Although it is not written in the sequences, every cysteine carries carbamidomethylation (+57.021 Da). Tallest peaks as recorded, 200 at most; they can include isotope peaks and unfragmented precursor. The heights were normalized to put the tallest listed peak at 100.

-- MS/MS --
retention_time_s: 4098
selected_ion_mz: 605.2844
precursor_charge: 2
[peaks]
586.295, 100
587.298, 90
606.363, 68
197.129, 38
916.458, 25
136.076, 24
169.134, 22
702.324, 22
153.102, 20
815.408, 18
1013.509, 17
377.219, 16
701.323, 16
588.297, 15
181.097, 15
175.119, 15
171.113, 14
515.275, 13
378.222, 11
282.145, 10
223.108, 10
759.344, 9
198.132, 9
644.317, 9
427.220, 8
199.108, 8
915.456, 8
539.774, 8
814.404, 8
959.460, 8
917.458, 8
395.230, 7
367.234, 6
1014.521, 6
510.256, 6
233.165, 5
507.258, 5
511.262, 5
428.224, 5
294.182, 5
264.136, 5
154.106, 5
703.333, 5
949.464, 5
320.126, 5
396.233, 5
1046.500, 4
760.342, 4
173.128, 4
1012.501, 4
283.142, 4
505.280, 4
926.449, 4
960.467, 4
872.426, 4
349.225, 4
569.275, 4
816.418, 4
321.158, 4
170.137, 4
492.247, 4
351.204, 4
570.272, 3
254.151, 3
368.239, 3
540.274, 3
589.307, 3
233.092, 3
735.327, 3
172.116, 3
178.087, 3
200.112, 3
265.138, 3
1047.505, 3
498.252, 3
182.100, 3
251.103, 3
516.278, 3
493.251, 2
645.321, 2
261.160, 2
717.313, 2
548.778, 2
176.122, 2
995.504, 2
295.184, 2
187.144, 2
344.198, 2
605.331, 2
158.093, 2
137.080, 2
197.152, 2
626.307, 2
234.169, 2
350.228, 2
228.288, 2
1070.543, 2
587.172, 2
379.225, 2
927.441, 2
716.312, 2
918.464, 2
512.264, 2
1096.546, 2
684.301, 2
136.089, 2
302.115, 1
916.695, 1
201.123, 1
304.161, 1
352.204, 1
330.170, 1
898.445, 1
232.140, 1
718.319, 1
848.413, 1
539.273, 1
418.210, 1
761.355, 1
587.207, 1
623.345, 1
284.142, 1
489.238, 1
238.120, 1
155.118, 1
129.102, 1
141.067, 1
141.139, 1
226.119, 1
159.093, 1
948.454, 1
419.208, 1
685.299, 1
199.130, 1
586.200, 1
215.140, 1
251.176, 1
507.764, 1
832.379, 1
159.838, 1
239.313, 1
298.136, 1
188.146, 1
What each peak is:
175.119 y1
232.140 y2
515.275 y4
644.317 y5
759.344 y6
872.426 y7
959.460 y8
1046.500 y9
251.103 b2
158.093 y1-NH3
498.252 y4-NH3
626.307 y5-H2O
233.092 b2-H2O
320.126 b3-H2O
223.108 a2
136.076 imm. Y
159.093 imm. W
137.080 imm. Y 13C
176.122 y1 13C
516.278 y4 13C
645.321 y5 13C
760.342 y6 13C
960.467 y8 13C
1047.505 y9 13C
ID: YSSLDEPWGR [90%]
Mods: none | Formula: C54H76N14O18 | Precursor mass error: +6.6 ppm | Explained intensity: 14% | Bond coverage: 8 of 9 | Protein match: Dipeptidyl peptidase 3 (101739960, A0A8R1WH64) | Protein positions: 681-690 | Observed mass: 1208.554 Da

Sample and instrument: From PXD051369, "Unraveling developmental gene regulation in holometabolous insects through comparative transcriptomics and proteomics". The sample was obtained from Bombyx mori. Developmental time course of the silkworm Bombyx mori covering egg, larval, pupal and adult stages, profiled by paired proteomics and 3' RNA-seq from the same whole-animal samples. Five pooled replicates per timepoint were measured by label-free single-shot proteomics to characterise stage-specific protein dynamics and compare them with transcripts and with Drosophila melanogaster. The sample: material: whole animal; time: egg, freshly laid (white); stage: egg. The proteins underwent trypsin digestion. The peptide ions were fragmented by HCD; the mass spectrometer was Orbitrap Exploris 480.